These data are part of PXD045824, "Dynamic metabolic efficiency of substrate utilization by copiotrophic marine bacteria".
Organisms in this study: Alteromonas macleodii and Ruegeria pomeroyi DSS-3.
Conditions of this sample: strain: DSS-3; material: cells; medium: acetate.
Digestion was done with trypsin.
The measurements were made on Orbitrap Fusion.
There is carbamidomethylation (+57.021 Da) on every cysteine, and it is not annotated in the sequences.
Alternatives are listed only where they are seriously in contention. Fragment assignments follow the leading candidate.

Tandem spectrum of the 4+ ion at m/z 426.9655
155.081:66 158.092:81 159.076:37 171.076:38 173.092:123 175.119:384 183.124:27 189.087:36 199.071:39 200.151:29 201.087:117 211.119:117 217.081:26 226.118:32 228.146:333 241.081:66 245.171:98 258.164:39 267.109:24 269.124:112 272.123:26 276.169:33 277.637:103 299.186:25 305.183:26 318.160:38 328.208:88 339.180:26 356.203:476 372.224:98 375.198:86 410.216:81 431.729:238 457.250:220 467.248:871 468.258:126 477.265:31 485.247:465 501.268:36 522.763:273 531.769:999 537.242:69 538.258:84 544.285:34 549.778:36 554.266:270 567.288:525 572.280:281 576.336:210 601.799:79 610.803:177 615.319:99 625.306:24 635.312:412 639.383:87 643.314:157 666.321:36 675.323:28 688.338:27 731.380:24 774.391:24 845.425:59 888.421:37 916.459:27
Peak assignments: y1 +R 175.119, y3 +AE 375.198, y4 +Y 538.258, y5 +P 635.312, y5^2 318.160, y7^2 +AR 431.729, y8^2 +A 467.248, y9^2 +E 531.769, y10^2 +A 567.288, y11^2 +S 610.803, y12^2 +E 675.323, b2 +RA 228.146, b3 +Q 356.203, b4 +E 485.247, b5 +S 572.280, b6 +A 643.314, y1-17 158.092, y6-17 774.391, y7-17 845.425, y8-17 916.459, y9-18^2 522.763, y11-18^2 601.799, y12-18^2 666.321, b2-17 211.119, b3-17 339.180, b5-18 554.266, b5-18^2 277.637, b6-18 625.306, a2 200.151, a3 328.208, a4 457.250, a5 544.285, a6 615.319, internal-SA 159.076, internal-AE-28 173.092, internal-ES-28 189.087, internal-ES-18 199.071, internal-AE 201.087, internal-ES 217.081, internal-AEA 272.123
Best candidate: RAQESAEAARPYAER (confident)
PTMs: none | Chemical formula: C70H113N25O25 | Precursor mass error: -0.6 ppm | Intensity explained: 84% | Bond coverage: 11 of 14 | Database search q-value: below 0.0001 | From protein: ATP synthase gamma chain (atpG, Q5LNP0) | Protein positions: 34-48 | Precursor neutral mass: 1703.833 Da